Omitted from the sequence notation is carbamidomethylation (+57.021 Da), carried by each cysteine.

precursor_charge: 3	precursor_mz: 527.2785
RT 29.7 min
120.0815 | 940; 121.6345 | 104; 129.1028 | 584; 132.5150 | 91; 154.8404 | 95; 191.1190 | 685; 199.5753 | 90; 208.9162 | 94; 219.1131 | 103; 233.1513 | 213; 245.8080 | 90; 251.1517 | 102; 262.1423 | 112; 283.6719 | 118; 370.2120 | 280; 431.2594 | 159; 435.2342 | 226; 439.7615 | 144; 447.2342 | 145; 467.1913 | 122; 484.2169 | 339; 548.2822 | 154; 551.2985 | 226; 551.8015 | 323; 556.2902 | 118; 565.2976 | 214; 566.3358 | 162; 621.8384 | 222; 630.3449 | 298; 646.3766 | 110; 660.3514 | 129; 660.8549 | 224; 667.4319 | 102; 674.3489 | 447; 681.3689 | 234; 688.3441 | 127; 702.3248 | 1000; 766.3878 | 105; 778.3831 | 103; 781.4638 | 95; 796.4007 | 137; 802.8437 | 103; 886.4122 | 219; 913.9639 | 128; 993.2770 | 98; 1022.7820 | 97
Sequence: AFPRDDPSKPVHLT (99%)
Mods: none
Calculated monoisotopic mass: 1578.8154 Da
Cleavages seen: 8 of 13
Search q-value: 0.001
Protein match: 60S ribosomal protein L3 (LOC113506956, A0A7E5WYP5)
Location: 31-44
Protein's organism: Trichoplusia ni
Precursor neutral mass: 1578.814 Da
Assigned peaks:
120.0815 | 940 imm(F); 121.6345 | 104 ?; 129.1028 | 584 ?; 132.5150 | 91 ?; 154.8404 | 95 ?; 191.1190 | 685 a2; 199.5753 | 90 ?; 208.9162 | 94 ?; 219.1131 | 103 b2; 233.1513 | 213 y2; 245.8080 | 90 ?; 251.1517 | 102 internal HL; 262.1423 | 112 ?; 283.6719 | 118 y5++; 370.2120 | 280 y3; 431.2594 | 159 ?; 435.2342 | 226 ?; 439.7615 | 144 y8++; 447.2342 | 145 ?; 467.1913 | 122 ?; 484.2169 | 339 internal PRDD; 548.2822 | 154 ?; 551.2985 | 226 ?; 551.8015 | 323 ?; 556.2902 | 118 b10++; 565.2976 | 214 ?; 566.3358 | 162 y5; 621.8384 | 222 ?; 630.3449 | 298 ?; 646.3766 | 110 internal PSKPVH; 660.3514 | 129 ?; 660.8549 | 224 ?; 667.4319 | 102 ?; 674.3489 | 447 b12++; 681.3689 | 234 y12++; 688.3441 | 127 ?; 702.3248 | 1000 b6; 766.3878 | 105 ?; 778.3831 | 103 ?; 781.4638 | 95 y7; 796.4007 | 137 ?; 802.8437 | 103 ?; 886.4122 | 219 b8; 913.9639 | 128 ?; 993.2770 | 98 ?; 1022.7820 | 97 ?

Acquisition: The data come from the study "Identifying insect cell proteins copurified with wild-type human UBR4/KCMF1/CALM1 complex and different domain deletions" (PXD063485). The analysed material came from Trichoplusia ni. Sample details: strain: High Five cells; material: purified recombinant human UBR4/KCMF1/CALM1 complex with copurified insect proteins; extract: HisTrap affinity and size-exclusion purification. Proteins were subjected to digestion with trypsin. The mass spectrometer used was Orbitrap Exploris 480, with HCD as the fragmentation method.